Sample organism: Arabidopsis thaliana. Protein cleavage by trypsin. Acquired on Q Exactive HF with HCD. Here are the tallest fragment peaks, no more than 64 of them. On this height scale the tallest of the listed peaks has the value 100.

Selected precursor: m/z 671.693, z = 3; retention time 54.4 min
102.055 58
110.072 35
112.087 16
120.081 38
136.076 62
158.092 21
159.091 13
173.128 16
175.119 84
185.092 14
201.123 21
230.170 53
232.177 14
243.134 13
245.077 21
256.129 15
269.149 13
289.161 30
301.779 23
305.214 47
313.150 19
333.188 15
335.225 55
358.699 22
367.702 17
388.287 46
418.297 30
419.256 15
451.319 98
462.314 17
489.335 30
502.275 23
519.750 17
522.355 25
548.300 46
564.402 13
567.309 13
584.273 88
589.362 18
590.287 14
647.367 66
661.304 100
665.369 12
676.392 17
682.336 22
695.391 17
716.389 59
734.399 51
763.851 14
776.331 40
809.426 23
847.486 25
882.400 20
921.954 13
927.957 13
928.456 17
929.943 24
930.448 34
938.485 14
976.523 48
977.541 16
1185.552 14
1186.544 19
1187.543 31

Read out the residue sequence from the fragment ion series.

Precursor: m/z 671.693; charge: 3+; neutral mass: 2012.057 Da.

Start at 19.018 (water plus a proton) and follow the y series from the C-terminus:
y? 695.391: +676.373 = unidentified residues
y? 809.426: +114.035 = N
y? 938.485: +129.059 = E
Subtracting the last y ion from MH+: 1074.58 = unidentified residues

With a proton (1.007) as the starting point, the b ladder from the N-terminus reads:
b1 419.256: +418.249 = N with the terminal +304.21
b2 548.300: +129.044 = E
b3 647.367: +99.067 = V
b4 734.399: +87.032 = S
b5 847.486: +113.087 = L/I
b6 976.523: +129.037 = E

Across the two ladders, b 976.523 to the complement of y 938.485: 99.06 = V

Reading, N- to C-terminus: (+304.21)-NEVSLEVEN<676.373> (unresolved stretches are given as masses). Any L could be I.

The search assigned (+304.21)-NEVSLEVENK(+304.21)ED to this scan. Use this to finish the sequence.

676.373 Da is K(+304.21)ED, whose residues add up to 676.372.
Calculated mass 2012.056 Da; observed 2012.057 Da.

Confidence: very high
Annotation: 102.055 is immonium E; 245.077 is y2-H2O; 305.214 is tag ion; 419.256 is b1; 548.300 is b2; 647.367 is b3; 695.391 is y3; 716.389 is b4-H2O; 734.399 is b4; 809.426 is y4; 847.486 is b5; 938.485 is y5; 976.523 is b6